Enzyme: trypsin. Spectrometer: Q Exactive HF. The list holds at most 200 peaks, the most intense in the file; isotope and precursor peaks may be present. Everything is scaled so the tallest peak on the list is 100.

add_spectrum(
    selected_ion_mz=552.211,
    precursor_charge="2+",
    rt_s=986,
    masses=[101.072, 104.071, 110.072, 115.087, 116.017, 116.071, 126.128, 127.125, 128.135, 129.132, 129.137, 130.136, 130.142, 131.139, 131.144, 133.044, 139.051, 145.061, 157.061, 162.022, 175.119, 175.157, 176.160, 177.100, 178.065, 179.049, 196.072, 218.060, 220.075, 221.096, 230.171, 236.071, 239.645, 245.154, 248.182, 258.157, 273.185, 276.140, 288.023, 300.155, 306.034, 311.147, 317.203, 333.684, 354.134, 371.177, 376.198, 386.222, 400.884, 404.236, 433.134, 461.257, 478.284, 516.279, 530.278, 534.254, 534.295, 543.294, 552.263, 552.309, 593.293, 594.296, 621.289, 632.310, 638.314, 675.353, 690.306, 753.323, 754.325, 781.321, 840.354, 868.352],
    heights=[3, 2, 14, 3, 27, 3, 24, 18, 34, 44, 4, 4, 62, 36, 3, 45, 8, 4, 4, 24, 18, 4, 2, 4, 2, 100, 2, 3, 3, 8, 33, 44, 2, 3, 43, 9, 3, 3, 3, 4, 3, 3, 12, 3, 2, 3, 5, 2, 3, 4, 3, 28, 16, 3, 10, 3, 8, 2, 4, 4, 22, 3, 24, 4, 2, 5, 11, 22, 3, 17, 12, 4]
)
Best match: [+229.1629]-SSGC[+57.0215]C[+57.0215]SGC[+57.0215], 0.99
Mods: a TMT 6/10/11-plex tag on the N-terminus, carbamidomethylation on C4, carbamidomethylation on C5 and carbamidomethylation on C8
Elemental formula: C36[13C]4H67N12[15N]O17S3
Cleavages seen: 7 of 7
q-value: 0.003
Order not shown by the fragments: none
Fragment ions: 126.128 tag reporter, 127.125 tag reporter, 128.135 tag reporter, 129.132 tag reporter, 129.137 tag reporter, 130.136 tag reporter, 130.142 tag reporter, 131.139 tag reporter, 131.144 tag reporter, 133.044 imm(C(cam)), 179.049 y(1)+, 218.060 y(2)-H2O+, 230.171 tag ion, 236.071 y(2)+, 317.203 b(1)+, 386.222 b(2)-H2O+, 404.236 b(2)+, 461.257 b(3)+, 593.293 a(4)+, 594.296 a(4)+ M+1, 621.289 b(4)+, 753.323 a(5)+, 754.325 a(5)+ M+1, 781.321 b(5)+, 840.354 a(6)+, 868.352 b(6)+